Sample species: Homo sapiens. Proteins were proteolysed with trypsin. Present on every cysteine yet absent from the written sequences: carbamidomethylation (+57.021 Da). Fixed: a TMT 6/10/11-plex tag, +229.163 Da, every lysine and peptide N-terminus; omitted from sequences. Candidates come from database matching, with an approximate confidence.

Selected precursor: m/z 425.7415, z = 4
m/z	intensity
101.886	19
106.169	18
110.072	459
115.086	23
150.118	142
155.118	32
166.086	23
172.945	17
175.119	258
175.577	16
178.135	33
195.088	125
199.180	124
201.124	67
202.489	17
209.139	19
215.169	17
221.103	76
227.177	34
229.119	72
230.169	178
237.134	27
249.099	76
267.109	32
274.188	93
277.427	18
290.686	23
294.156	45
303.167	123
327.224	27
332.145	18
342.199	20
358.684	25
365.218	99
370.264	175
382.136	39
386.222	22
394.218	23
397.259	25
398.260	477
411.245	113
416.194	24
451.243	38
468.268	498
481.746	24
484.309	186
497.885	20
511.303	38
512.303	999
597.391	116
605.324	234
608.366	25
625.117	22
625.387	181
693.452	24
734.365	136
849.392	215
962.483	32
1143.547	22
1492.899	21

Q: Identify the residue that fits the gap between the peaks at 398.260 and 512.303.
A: The step is 114.043; asparagine (N) has residue mass 114.043 and matches it.

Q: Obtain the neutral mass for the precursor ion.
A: 1698.937 Da; that is (m/z − 1.00728) times 4.

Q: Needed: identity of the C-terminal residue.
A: Residue: arginine (R).

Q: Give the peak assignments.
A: 175.119 y1; 274.188 y2; 411.245 y3; 468.268 y4; 605.324 y5; 303.167 y5^2; 734.365 y6; 849.392 y7; 962.483 y8; 481.746 y8^2; 327.224 b1; 398.260 b2; 512.303 b3; 625.387 b4; 394.218 y3-NH3; 451.243 y4-NH3; 358.684 y6-H2O^2; 416.194 y7-H2O^2; 608.366 b4-NH3; 370.264 a2; 484.309 a3; 597.391 a4; 195.088 int. HG; 199.180 int. IL-CO; 201.124 int. LD-CO; 209.139 int. HV-CO; 227.177 int. IL; 229.119 int. LD; 237.134 int. HV; 249.099 int. EH-H2O; 267.109 int. EH; 294.156 int. GHV; 332.145 int. HGH; 382.136 int. DEH; 110.072 immonium H; 230.169 intact tag

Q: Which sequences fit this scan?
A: PANILLDEHGHVR (prob. 99%)

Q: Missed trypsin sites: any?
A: Count: 0.

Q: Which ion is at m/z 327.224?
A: m/z 327.224 is identified as b1, representing the first residue (P), charge 1+.